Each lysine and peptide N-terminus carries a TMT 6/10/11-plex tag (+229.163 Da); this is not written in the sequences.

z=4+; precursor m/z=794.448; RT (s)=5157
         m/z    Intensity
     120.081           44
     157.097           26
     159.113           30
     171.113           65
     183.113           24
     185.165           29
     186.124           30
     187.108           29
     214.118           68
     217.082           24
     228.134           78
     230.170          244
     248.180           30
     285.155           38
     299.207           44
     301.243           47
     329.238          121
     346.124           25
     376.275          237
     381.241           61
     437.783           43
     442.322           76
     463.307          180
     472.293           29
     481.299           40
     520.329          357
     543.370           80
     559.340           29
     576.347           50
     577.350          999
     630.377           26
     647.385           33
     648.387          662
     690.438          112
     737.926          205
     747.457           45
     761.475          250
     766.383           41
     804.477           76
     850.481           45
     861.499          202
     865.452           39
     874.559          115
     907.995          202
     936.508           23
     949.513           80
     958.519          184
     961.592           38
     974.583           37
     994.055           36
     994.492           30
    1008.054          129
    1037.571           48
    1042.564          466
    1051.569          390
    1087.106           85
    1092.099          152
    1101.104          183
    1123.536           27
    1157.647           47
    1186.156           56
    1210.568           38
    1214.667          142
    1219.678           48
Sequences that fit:
- VLTFALSEEVRPQDTVSVIGGVAGGSK - 0.99
Modifications: only the fixed ones | Formula: C135[13C]8H238N34[15N]2O44 | Theoretical neutral mass: 3173.7702 Da | Backbone bonds with an ion: 23 of 26 | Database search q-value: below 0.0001 | Observed mass: 3173.763 Da | Order taken from the database: V10-R11, P12-Q13
Labelled peaks:
y_1: 376.275
y_2: 463.307
y_3: 520.329
y_4: 577.350
y_5: 648.387
y_6: 747.457
y_7: 804.477
y_8: 861.499
y_9: 974.583
y_12^2: 630.377
y_26^3: 949.513
b_1: 329.238
b_2: 442.322
b_3: 543.370
b_4: 690.438
b_5: 761.475
b_6: 874.559
b_7: 961.592
b_9: 1219.678
b_11^2: 737.926
b_13^2: 850.481
b_14^2: 907.995
b_15^2: 958.519
b_16^2: 1008.054
b_17^2: 1051.569
b_18^2: 1101.104
b_19^2: 1157.647
b_20^2: 1186.156
b_21^2: 1214.667
y_4-18: 559.340
b_17-18^2: 1042.564
b_18-18^2: 1092.099
a_1: 301.243
int(GV): 157.097
int(VS-28): 159.113
int(IG): 171.113
int(VS): 187.108
int(GGV): 214.118
int(SE): 217.082
int(IGG): 228.134
int(GGVA): 285.155
int(SEE): 346.124
imm(F): 120.081
tag ion: 230.170

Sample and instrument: Derived from Equus caballus. Sample conditions: strain: Warmblood; material: gluteus medius muscle; mixed groups: myofibrillar myopathy and control horses in one TMT10 set; extract: RIPA buffer protein extract, tryptic peptides. Digested with trypsin. Measurements were performed with Q Exactive HF as the instrument.